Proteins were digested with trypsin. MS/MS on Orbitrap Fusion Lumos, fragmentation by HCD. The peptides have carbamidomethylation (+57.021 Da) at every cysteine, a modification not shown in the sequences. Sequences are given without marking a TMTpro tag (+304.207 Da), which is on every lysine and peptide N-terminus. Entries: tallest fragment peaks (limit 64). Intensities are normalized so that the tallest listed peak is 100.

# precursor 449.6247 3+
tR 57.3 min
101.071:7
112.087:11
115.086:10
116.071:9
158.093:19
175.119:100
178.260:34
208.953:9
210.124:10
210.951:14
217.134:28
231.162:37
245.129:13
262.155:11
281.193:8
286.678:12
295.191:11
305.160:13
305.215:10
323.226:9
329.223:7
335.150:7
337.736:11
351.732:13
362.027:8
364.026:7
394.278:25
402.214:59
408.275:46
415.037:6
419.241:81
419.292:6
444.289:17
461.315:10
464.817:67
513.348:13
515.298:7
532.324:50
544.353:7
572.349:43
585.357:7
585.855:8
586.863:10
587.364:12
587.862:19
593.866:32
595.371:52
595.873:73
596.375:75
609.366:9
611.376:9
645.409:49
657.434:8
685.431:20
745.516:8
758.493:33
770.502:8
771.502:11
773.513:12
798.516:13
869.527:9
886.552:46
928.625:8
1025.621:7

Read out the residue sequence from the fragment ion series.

Neutral precursor mass: 1345.852 Da, from m/z 449.6247 at charge 3+.

y series read C-terminus first; origin at water plus a proton (19.018):
y1 175.119: +156.101 = R
y3 419.241: +244.122 = a gap, perhaps F + P, or L/I + M
y4 532.324: +113.083 = L/I
y5 645.409: +113.085 = L/I
y6 758.493: +113.084 = L/I
y7 886.552: +128.059 = Q
Delta (MH+ - last y): 460.31 = R with the terminal +304.21

b series read N-terminus first; origin at a proton (1.007):
b1 461.315: +460.308 = R with the terminal +304.21
b 928.625: +467.310 = a gap of unknown composition
Last b ion to MH+ minus water: 400.22 = a gap of unknown composition

Together the steps give RQLLL[244.122]R, with each open stretch written as its mass. Each L may be isoleucine.

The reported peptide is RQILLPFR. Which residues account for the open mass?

244.122 Da is PF, whose residues add up to 244.121.
Its calculated mass is 1345.852 Da, and the precursor gives 1345.852.

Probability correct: 99%
Ions assigned:
101.071,imm Q
112.087,imm R-NH3
158.093,y1-NH3
175.119,y1
210.124,y3++
217.134,int PF-CO
231.162,b1++
245.129,int PF
286.678,b2-NH3++
295.191,b2++
305.160,y2-NH3
305.215,tag ion
351.732,b3++
402.214,y3-NH3
408.275,b4++
419.241,y3
461.315,b1
464.817,b5++
513.348,b6++
515.298,y4-NH3
532.324,y4
572.349,b2-NH3
645.409,y5
685.431,b3-NH3
758.493,y6
798.516,b4-NH3
869.527,y7-NH3
886.552,y7
928.625,b5